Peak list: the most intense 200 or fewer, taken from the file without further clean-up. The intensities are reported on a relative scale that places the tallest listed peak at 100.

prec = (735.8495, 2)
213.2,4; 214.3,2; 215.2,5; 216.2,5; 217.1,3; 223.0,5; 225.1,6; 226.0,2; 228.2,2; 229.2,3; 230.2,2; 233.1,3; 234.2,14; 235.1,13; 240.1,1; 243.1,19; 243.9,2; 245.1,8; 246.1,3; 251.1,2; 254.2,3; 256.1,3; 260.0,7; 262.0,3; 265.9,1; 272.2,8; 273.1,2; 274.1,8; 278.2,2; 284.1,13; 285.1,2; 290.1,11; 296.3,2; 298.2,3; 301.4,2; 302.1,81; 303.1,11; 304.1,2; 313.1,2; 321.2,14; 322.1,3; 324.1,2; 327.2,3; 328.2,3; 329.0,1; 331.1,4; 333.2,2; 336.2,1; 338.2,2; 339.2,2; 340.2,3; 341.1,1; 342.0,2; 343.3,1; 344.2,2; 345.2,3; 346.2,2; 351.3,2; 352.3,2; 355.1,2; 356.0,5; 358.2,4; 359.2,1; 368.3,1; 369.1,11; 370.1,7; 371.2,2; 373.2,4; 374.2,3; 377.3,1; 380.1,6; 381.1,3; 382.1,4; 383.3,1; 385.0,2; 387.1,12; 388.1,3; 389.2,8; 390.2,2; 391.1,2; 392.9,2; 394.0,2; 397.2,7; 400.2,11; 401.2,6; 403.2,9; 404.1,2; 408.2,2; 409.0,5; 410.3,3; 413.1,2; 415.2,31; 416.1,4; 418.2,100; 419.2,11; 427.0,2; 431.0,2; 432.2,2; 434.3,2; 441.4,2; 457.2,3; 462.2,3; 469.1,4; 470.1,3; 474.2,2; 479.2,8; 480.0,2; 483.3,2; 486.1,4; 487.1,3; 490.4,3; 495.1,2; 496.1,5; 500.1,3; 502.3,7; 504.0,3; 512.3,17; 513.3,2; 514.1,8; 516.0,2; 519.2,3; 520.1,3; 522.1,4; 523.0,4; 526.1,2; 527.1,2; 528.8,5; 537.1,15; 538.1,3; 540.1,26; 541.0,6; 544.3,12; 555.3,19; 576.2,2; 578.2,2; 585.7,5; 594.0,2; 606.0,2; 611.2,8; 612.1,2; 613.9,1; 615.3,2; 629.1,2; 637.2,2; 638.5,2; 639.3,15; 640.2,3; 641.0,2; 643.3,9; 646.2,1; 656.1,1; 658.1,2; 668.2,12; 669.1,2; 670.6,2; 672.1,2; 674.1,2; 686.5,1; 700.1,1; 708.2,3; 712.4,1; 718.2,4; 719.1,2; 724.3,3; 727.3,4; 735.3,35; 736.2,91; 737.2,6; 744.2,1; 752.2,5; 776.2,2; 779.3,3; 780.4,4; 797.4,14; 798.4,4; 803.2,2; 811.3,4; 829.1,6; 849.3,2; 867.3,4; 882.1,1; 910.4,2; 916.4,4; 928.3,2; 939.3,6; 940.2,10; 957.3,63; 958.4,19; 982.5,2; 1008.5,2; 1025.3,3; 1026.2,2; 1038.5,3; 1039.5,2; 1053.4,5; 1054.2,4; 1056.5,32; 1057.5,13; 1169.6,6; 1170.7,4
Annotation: 216.2 y2-18 | 234.2 y2 | 274.1 a3 | 284.1 b3-18 | 302.1 b3 | 321.2 y3 | 387.1 a4 | 397.2 b4-18 | 400.2 y4-18 | 415.2 b4 | 416.1 b4 iso1 | 418.2 y4 | 419.2 y4 iso1 | 555.3 y5 | 780.4 y7-17 | 797.4 y7 | 798.4 y7 iso1 | 803.2 b7 | 916.4 b8 | 957.3 y8 | 958.4 y8 iso1 | 1038.5 y9-18 | 1053.4 b9 | 1054.2 b9 iso1 | 1056.5 y9 | 1057.5 y9 iso1 | 1169.6 y10 | 1170.7 y10 iso1
Possible sequences: {"GDELVC[Carbamidomethyl]ELHPSSK": "99%"}
Error: +1.6 ppm
Share of listed intensity explained: 40%
Bond coverage: 9 of 12
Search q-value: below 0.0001
Protein match: Gamma-glutamyl phosphate reductase (proA, P39821)
Protein positions: 288-300
Order not fixed by the main ion series: G1-E3, S12-K13

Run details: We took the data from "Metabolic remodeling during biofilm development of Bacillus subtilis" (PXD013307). Sample: Bacillus subtilis subsp. subtilis NCIB 3610 = ATCC 6051 = DSM 10. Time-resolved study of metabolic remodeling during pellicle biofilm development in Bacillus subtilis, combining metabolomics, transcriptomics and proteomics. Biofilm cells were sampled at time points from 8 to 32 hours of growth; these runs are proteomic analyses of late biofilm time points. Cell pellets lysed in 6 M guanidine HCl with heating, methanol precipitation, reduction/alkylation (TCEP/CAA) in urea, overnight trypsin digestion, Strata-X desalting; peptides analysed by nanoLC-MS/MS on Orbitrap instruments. Digestion enzyme: trypsin. How were the ions fragmented? By HCD. Fragment m/z values are accurate only to about 0.5.